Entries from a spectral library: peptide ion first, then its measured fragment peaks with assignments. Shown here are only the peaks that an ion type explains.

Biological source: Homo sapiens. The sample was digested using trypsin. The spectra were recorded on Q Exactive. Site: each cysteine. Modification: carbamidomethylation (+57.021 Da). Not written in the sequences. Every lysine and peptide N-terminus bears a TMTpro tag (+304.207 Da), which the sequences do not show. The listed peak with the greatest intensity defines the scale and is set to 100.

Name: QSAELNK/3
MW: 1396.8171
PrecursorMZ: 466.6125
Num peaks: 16
305.21 22 cleaved tag
433.27 18 b1
451.32 54 y1
492.31 2 a2
502.29 19 b2-H2O
520.30 32 b2
548.34 16 y2-NH3
565.36 64 y2
573.33 3 b3-H2O
661.42 3 y3-NH3
678.45 15 y3
692.39 8 a4
720.38 100 b4
789.47 4 y4-H2O
807.49 3 y4
833.47 8 b5
Est. probability: 99%